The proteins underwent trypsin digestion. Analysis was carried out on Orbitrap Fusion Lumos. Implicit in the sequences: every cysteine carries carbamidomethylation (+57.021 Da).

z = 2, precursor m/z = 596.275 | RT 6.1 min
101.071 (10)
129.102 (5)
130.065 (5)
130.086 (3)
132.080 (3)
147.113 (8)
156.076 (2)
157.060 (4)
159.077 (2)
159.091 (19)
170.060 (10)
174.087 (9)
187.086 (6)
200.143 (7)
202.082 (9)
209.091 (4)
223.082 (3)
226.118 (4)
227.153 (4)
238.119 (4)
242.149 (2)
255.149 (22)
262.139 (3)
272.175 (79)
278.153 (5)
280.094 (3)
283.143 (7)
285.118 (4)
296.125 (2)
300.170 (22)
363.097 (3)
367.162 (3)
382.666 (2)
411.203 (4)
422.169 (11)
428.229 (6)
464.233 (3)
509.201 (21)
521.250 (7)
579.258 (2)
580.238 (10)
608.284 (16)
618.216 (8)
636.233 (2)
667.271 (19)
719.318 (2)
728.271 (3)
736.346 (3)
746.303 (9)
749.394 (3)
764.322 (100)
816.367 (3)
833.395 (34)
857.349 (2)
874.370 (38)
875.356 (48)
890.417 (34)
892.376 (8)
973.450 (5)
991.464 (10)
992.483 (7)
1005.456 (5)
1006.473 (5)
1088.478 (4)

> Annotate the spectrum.
  101.071 Q immonium
  129.102 y1-H2O
  130.086 y1-NH3
  147.113 y1
  159.077 int SA
  159.091 W immonium
  226.118 int QP
  242.149 int IQ
  262.139 y2
  272.175 a2
  300.170 b2
  363.097 int SCD
  382.666 y7^2
  411.203 b3-NH3
  422.169 y3
  428.229 b3
  509.201 y4
  580.238 y5
  618.216 int PSASCD
  667.271 y6
  764.322 y7
  874.370 y8-H2O
  875.356 y8-NH3
  892.376 y8
  1005.456 y9

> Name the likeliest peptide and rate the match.
WIQPSASCDK
Posterior probability: 99%

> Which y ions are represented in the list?
y1, y2, y3, y4, y5, y6, y7, y8 and y9.

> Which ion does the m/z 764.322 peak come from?
The signal at m/z 764.322 corresponds to y7, namely the last 7 residues (PSASCDK), charge 1+.